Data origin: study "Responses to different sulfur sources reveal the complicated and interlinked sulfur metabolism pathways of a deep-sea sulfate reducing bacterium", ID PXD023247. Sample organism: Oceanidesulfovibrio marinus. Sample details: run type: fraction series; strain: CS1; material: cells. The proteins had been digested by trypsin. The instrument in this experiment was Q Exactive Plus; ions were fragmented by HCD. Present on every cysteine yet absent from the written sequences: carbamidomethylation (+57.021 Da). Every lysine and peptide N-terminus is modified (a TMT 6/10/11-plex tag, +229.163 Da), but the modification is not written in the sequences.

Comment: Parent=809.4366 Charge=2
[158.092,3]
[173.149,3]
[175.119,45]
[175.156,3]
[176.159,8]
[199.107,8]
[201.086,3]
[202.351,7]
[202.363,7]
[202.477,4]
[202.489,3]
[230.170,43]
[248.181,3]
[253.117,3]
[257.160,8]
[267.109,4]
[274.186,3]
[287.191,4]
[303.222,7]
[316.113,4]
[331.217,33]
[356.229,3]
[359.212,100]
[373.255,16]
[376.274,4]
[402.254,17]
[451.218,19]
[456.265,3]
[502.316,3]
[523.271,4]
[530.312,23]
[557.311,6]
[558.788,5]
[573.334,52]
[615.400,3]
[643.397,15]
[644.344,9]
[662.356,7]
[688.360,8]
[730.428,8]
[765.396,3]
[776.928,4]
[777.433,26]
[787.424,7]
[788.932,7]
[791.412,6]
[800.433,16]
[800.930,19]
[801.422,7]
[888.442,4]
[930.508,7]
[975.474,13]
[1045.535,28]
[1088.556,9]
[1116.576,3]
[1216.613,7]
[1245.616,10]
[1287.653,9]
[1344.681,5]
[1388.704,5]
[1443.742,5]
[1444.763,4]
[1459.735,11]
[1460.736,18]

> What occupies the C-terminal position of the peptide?
Residue: arginine (R).

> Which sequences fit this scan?
TAQLSAEDAEVVR
Match confidence: 0.99
Alternative assignments: -

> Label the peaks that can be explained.
y1-NH3 = 158.092 | y1 = 175.119 | AE internal = 201.086 | intact tag = 230.170 | y2-NH3 = 257.160 | y2 = 274.186 | a1 = 303.222 | AED internal = 316.113 | b1 = 331.217 | y3-NH3 = 356.229 | y3 = 373.255 | b2 = 402.254 | a3 = 502.316 | b3 = 530.312 | y5 = 573.334 | a4 = 615.400 | b4 = 643.397 | y6 = 688.360 | b5 = 730.428 | prec-H2O++ = 800.433 | prec-H2O++ M+1 = 800.930 | y8 = 888.442 | b7 = 930.508 | y9 = 975.474 | b8 = 1045.535 | y10 = 1088.556 | b9 = 1116.576 | y11 = 1216.613 | b10 = 1245.616 | y12 = 1287.653 | b11 = 1344.681 | b12 = 1443.742

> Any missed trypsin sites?
Count: 0.

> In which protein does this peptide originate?
Formate dehydrogenase (DQK91_15335, A0A6P1ZEJ8), residues 109 to 121.

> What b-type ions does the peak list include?
b1, b2, b3, b4, b5, b7, b8, b9, b10, b11 and b12.

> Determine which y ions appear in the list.
y1, y2, y3, y5, y6, y8, y9, y10, y11 and y12.